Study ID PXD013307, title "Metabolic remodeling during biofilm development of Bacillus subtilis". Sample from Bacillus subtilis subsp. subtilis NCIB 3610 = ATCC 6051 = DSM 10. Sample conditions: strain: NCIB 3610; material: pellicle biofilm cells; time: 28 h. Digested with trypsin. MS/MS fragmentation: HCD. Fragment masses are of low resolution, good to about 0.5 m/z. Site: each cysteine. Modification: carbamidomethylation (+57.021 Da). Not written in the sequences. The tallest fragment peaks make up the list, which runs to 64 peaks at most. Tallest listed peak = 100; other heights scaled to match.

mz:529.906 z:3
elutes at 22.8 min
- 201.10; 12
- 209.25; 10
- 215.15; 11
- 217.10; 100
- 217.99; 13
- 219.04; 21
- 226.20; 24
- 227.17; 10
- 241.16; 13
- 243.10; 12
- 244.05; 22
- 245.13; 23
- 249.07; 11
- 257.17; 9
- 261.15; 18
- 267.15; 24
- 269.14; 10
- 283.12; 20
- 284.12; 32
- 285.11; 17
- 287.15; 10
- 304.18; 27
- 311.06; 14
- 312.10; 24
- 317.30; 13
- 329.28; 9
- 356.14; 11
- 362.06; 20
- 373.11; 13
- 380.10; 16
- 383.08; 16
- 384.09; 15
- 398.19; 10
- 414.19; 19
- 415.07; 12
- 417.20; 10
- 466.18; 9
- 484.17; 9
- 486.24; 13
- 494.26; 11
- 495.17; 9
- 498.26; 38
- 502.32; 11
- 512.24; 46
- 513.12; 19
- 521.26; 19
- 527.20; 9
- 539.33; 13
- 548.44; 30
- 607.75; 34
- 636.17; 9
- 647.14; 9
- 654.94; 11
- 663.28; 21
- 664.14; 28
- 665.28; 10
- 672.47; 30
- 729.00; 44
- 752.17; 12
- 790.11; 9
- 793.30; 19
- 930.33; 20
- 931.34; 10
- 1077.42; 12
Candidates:
- MLEHFHEGNMTNK (confidence 99%)
Chemical formula: C67H102N20O21S2
Monoisotopic mass: 1586.6970 Da
Explained intensity: 42%
Bond coverage: 10 of 12
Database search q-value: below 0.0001
Protein: Putative formate dehydrogenase YrhE (yrhE, Q795Y4)
Location: 833-845
Stretches of unproven order: E7-G8, N12-K13
Explained peaks: 217.10: a2, 243.10: y2-H2O, 244.05: y2-NH3, 245.13: b2, 261.15: y2, 304.18: y5(2+), 356.14: b3-H2O, 362.06: y3, 398.19: b6(2+), 466.18: y8(2+), 539.33: y9(2+) or b9-H2O(2+), 548.44: b9(2+), 607.75: y10(2+), 664.14: b11(2+) or y6, 672.47: y11(2+), 729.00: y12(2+), 793.30: y7, 930.33: y8, 931.34: y8 M+1, 1077.42: y9